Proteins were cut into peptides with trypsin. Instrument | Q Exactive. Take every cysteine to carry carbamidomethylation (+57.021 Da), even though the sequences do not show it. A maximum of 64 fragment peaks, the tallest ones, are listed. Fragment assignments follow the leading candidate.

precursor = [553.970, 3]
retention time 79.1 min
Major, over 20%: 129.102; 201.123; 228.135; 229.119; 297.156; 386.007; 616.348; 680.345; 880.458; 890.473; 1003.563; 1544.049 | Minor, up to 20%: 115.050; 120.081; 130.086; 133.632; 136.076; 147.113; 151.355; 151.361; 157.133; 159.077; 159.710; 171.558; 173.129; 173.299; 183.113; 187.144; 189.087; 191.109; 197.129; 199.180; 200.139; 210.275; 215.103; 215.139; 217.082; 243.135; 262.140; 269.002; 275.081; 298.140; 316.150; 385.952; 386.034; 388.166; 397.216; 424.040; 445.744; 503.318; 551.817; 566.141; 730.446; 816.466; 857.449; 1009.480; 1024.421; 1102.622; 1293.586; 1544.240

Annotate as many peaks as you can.
147.113,y1 +K
262.140,y2 +D
503.318,y4 +KL
730.446,y6 +NI
890.473,y7 +C
445.744,y7++
1003.563,y8 +L
1102.622,y9 +V
551.817,y9++
229.119,b2 +DL
129.102,y1-H2O
130.086,y1-NH3
201.123,a2
298.140,internal TDV-H2O
316.150,internal TDV
388.166,internal LCN

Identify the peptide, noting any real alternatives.
DLITDVLCNIKLDK
Reliability: very high
Runners-up: -

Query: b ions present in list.
b2.

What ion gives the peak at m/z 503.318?
It is y4 at m/z 503.318: the last 4 residues (KLDK), charge 1+.

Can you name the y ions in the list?
y1, y2, y4, y6, y7, y8 and y9.

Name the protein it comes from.
HPF/RaiA family ribosome-associated protein (FUT82_00310, A0A0B7H088, Treponema phagedenis), residues 32 to 45.